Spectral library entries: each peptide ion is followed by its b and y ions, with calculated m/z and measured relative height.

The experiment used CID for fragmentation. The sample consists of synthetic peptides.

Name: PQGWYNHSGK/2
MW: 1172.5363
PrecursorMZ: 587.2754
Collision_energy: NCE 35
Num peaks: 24
204.134 5 y2
226.119 28 b2
271.638 1 y5^2+
283.140 8 b3
291.166 9 y3
353.169 1 y6^2+
428.225 11 y4
442.196 4 b7^2+
446.209 2 y7^2+
469.219 12 b4
474.720 8 y8^2+
485.712 5 b8^2+
514.223 9 b9^2+
538.749 24 y9^2+
542.268 16 y5
632.283 6 b5
705.331 24 y6
746.326 7 b6
883.385 16 b7
891.411 8 y7
948.432 100 y8
970.417 8 b8
1027.438 8 b9
1076.491 5 y9

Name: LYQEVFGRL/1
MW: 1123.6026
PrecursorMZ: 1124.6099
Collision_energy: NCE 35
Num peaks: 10
405.213 1 b3
492.293 2 y4
534.256 4 b4
591.361 11 y5
633.324 3 b5
720.404 1 y6
780.393 2 b6
848.462 2 y7
993.515 16 b8
1011.526 100 y8

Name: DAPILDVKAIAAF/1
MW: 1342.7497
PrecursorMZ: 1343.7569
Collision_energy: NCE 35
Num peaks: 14
421.245 2 y4
510.292 6 b5
620.377 4 y6
625.319 8 b6
719.445 8 y7
724.388 30 b7
834.472 3 y8
852.483 3 b8
923.520 39 b9
1036.604 100 b10
1107.641 60 b11
1157.693 11 y11
1178.678 90 b12
1228.730 28 y12

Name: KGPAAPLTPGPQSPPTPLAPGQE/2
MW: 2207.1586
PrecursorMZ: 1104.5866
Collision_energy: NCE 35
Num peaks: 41
354.214 2 b4
425.251 12 b5
430.193 53 y4
494.285 1 b11^2+
501.230 15 y5
522.303 2 b6
558.314 1 b12^2+
601.830 1 b13^2+
614.314 2 y6
635.388 13 b7
650.356 2 b14^2+
711.367 37 y7
736.435 57 b8
749.407 3 b16^2+
812.415 5 y8
833.488 5 b9
854.475 3 b18^2+
890.509 19 b10
909.468 9 y9
938.520 5 b20^2+
967.031 12 b21^2+
987.562 4 b11
1006.520 83 y10
1031.060 88 b22^2+
1093.552 7 y11
1115.621 11 b12
1202.653 68 b13
1221.611 2 y12
1299.706 5 b14
1318.664 8 y13
1375.685 4 y14
1396.758 2 b15
1472.738 82 y15
1497.806 55 b16
1573.786 15 y16
1594.859 2 b17
1707.943 24 b18
1778.980 100 b19
1783.922 22 y18
1854.960 3 y19
1933.054 1 b21

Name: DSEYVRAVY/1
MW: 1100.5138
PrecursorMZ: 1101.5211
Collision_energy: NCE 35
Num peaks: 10
495.172 2 b4
508.288 1 y4
594.241 1 b5
607.356 3 y5
750.342 10 b6
770.420 19 y6
821.379 5 b7
899.462 2 y7
920.447 9 b8
986.494 100 y8

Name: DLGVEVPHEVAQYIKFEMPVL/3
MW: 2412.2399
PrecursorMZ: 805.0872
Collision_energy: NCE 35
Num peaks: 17
328.223 7 y3
459.264 5 y4
637.822 2 b12^2+
719.354 6 b13^2+
775.896 5 b14^2+
839.944 1 b15^2+
863.470 3 y7
900.971 2 y15^2+
950.505 2 y16^2+
976.554 2 y8
977.999 36 b17^2+
1015.027 6 y17^2+
1043.519 100 b18^2+
1092.046 1 b19^2+
1093.072 4 y19^2+
1141.580 23 b20^2+
1550.785 3 b14